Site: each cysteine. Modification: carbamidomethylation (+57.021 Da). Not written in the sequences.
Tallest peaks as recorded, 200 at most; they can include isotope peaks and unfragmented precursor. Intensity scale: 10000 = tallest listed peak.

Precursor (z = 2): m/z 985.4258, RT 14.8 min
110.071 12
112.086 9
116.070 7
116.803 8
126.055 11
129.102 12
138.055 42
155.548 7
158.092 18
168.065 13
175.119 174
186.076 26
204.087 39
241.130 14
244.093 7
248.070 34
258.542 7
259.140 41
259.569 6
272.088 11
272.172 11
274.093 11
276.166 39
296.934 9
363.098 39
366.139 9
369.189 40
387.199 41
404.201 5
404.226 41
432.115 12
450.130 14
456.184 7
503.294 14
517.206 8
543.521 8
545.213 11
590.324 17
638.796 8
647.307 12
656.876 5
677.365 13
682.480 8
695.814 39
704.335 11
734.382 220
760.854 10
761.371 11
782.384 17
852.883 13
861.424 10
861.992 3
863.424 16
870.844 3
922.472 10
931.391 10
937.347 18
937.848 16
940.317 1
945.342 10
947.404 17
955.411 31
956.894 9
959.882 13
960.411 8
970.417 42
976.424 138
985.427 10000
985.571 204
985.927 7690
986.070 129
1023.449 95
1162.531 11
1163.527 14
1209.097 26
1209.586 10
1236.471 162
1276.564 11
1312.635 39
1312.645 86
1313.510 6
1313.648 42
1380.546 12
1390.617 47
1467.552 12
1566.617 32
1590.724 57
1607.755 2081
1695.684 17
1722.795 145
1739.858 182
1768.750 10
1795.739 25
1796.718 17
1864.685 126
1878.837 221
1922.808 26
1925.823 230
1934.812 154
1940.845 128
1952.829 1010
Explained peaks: 175.119 y1 +R, 276.166 y2 +T, 404.226 y3 +Q, 503.294 y4 +V, 590.324 y5 +S, 677.365 y6 +S, 734.382 y7 +G, 863.424 y8 +E, 1023.449 y9 +C, 647.307 y11²⁺ +NR, 760.854 y13²⁺ +LN, 1607.755 y14 +S, 1722.795 y15 +D, 248.070 b2 +SC, 363.098 b3 +D, 450.130 b4 +S, 947.404 b8, 1236.471 b10 +CE, 1380.546 b12 +GS, 1467.552 b13 +S, 1566.617 b14 +V, 1795.739 b16 +QT, 158.092 y1-NH3, 259.140 y2-NH3, 387.199 y3-NH3, 1162.531 y10-NH3, 1276.564 y11-NH3, 638.796 y11-NH3²⁺, 1390.617 y12-NH3, 695.814 y12-NH3²⁺, 1590.724 y14-NH3, 852.883 y15-H2O²⁺, 432.115 b4-H2O, 976.424 p-H2O²⁺, 985.427 p²⁺, 112.086 immonium R-NH3, 985.927 p²⁺ 13C, 1163.527 y10-NH3 13C
Sequence: SCDSLNNRCEGSSVQTR [90%]
Mods: only the fixed ones
Formula: C73H124N28O32S2
Monoisotopic mass: 1968.8378 Da
Precursor error: -0.4 ppm
Intensity explained: 87%
Bonds covered: 13 of 16
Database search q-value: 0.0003
Protein: Thrombospondin-1 (THBS1, P07996)

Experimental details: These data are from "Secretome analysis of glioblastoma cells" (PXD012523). Biological source: Homo sapiens. The study asks which proteins glioblastoma cells secrete under hypoxia in a PERK-dependent way. Conditioned serum-free media from LN308 cells were collected after 72 h under hypoxia or normoxia, with or without the PERK inhibitor GSK2606414, and analysed by label-free shotgun proteomics. Conditioned medium filtered and concentrated (10 kDa), ethanol-precipitated, trypsin in-solution digest, SPE desalting; 1 µg peptide on nano-RSLC C18 50 cm, 180 min gradient, Q Exactive Plus, DDA top15 HCD. Recorded for this sample: strain: LN308 glioblastoma cell line; material: conditioned medium (secretome); medium: serum-free DMEM; extract: ethanol-precipitated proteins, tryptic digest. Protease: trypsin.